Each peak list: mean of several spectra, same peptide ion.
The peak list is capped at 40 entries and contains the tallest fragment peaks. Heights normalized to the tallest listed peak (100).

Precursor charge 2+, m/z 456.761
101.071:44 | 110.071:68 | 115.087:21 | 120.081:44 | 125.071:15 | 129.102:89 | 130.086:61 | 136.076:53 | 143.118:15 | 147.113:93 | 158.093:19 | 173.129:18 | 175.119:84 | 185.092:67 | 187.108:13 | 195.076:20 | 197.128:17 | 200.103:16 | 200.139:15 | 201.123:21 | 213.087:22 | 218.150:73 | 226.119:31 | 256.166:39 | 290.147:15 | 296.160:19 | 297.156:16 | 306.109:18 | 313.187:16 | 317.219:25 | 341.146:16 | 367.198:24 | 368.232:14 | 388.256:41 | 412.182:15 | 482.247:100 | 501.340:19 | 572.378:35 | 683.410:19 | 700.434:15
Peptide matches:
1. DPQAIAVAK (prob. 0.99)
PTMs: none
Molecular formula: C40H69N11O13
Matched intensity: 56%
Protein: Ribosomal RNA small subunit methyltransferase H (rsmH, P60390)
Protein's organism: Escherichia coli
Peak labels: 147.113 [y1] | 129.102 [y1-H2O] | 218.150 [y2] | 185.092 [a2] | 130.086 [y1-NH3] | 101.071 [immonium Q] | 388.256 [y4] | 256.166 [internal-AIA] | 572.378 [y6] | 317.219 [y3] | 213.087 [b2] | 201.123 [y2-NH3] | 195.076 [b2-H2O] | 683.410 [y7-NH3] | 501.340 [y5] | 313.187 [internal-QAI] | 341.146 [b3] | 297.156 [internal-PQA] | 412.182 [b4] | 700.434 [y7] | 200.139 [y2-H2O]

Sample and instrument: The sample analysed here came from Escherichia coli. The spectra were recorded with HCD fragmentation.